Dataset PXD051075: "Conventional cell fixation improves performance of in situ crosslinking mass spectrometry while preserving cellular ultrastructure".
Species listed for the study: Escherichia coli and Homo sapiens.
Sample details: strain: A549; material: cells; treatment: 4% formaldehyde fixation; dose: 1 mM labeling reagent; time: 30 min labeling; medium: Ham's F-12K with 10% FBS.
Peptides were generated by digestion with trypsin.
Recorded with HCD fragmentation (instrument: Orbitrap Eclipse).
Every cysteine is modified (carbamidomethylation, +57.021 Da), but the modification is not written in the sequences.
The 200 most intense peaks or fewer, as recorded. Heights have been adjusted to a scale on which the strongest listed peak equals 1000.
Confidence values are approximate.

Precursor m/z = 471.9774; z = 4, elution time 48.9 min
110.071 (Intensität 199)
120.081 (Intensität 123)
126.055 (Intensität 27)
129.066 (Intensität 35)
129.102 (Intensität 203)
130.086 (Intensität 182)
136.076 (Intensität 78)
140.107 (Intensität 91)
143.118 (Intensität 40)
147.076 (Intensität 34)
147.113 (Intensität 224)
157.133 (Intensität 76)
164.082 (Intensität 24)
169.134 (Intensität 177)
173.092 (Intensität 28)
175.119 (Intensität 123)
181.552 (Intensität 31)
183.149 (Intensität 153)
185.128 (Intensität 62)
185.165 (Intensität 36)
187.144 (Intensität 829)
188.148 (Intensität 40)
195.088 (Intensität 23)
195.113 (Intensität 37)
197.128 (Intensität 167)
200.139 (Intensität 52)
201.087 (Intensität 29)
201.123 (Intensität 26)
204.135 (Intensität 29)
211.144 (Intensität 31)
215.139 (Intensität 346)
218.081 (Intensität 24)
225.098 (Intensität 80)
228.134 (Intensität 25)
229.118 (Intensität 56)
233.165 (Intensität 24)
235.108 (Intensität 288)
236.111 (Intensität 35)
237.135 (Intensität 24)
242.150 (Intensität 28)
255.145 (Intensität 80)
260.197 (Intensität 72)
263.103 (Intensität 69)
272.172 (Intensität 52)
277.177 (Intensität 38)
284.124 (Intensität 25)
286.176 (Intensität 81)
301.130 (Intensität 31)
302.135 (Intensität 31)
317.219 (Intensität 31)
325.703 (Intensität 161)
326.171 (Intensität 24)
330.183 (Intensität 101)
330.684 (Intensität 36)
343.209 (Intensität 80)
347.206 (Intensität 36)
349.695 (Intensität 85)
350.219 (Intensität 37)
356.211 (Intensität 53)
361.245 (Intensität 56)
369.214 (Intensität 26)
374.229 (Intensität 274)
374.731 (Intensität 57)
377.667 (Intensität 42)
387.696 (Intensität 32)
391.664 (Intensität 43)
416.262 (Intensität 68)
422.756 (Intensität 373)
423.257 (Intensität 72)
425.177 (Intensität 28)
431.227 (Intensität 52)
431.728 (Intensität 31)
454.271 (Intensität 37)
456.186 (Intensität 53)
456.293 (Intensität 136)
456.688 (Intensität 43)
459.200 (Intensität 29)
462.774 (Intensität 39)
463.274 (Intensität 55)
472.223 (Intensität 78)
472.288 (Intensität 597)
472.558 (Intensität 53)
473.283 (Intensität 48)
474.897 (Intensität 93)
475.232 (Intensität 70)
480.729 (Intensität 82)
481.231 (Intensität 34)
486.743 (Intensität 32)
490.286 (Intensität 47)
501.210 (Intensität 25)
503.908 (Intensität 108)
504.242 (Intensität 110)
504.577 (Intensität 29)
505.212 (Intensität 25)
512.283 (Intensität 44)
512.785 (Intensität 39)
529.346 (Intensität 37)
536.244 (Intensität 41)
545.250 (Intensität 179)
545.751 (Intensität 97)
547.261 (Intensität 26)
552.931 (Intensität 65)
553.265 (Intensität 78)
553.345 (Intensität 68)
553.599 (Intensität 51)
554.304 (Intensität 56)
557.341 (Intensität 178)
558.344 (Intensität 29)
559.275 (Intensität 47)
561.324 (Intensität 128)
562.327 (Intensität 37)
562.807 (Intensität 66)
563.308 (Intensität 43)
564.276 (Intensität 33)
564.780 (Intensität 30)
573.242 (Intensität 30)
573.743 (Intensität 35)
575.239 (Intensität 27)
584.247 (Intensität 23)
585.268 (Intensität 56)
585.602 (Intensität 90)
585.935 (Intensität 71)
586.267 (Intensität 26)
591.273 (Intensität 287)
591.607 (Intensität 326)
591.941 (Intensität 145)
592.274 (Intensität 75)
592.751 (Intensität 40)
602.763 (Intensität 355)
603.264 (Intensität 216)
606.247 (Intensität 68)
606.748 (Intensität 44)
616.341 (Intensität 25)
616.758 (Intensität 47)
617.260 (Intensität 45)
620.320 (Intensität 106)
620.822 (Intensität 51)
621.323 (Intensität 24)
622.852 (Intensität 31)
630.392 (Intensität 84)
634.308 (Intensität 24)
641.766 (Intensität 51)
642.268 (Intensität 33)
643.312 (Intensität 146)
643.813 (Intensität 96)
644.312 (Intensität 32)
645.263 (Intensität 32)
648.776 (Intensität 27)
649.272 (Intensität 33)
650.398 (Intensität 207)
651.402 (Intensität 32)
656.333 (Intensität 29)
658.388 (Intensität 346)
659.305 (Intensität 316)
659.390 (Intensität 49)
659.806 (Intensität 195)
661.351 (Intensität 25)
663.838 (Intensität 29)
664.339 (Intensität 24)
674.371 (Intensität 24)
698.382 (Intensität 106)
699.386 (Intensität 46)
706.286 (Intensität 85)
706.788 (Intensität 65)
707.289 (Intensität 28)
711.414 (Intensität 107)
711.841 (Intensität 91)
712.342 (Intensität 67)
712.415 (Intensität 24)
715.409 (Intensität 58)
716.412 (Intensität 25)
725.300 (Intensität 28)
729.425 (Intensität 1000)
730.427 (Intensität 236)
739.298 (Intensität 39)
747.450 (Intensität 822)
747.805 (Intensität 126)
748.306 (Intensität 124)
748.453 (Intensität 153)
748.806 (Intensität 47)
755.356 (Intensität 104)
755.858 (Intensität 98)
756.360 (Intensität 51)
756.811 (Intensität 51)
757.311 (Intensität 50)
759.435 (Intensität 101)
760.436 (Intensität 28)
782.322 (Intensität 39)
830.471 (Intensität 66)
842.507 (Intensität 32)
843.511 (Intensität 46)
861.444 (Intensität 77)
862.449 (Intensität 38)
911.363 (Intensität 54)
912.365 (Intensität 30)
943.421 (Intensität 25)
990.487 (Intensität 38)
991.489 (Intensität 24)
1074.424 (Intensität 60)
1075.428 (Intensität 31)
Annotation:
* 147.113 = y1
* 260.197 = y2
* 361.245 = y3
* 490.286 = y4
* 561.324 = y5
* 698.382 = y6
* 349.695 = y6^2
* 861.444 = y7
* 431.227 = y7^2
* 990.487 = y8
* 564.276 = y9^2
* 643.312 = y11^2
* 711.841 = y12^2
* 474.897 = y12^3
* 755.356 = y13^2
* 503.908 = y13^3
* 552.931 = y14^3
* 591.273 = y15^3
* 229.118 = b2
* 129.102 = y1-18
* 130.086 = y1-17
* 237.135 = y4-17^2
* 486.743 = y8-18^2
* 634.308 = y11-18^2
* 201.123 = a2
* 110.071 = imm H
* 120.081 = imm F
* 136.076 = imm Y
* 431.728 = y7^2 isotope
* 475.232 = y12^3 isotope
* 504.242 = y13^3 isotope
* 504.577 = y13^3 2nd isotope
* 553.265 = y14^3 isotope
* 553.599 = y14^3 2nd isotope
* 562.327 = y5 isotope
* 564.780 = y9^2 isotope
* 591.607 = y15^3 isotope
* 591.941 = y15^3 2nd isotope
* 592.274 = y15^3 3rd isotope
* 643.813 = y11^2 isotope
* 644.312 = y11^2 2nd isotope
* 699.386 = y6 isotope
* 712.342 = y12^2 isotope
* 755.858 = y13^2 isotope
* 756.360 = y13^2 2nd isotope
* 862.449 = y7 isotope
* 991.489 = y8 isotope
Peptide candidates:
1. LN[Deamidated]FSHGTHEYHAETIK, 98%
Mods: deamidation on N2 | Chemical formula: C84H121N23O27 | Theoretical neutral mass: 1883.8802 Da | Backbone bonds with an ion: 14 of 15 | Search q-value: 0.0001 | Protein match: Pyruvate kinase PKM (PKM, P14618) | Organism: Homo sapiens | Measured neutral mass: 1883.880 Da | Order not fixed by the main ion series: G6-T7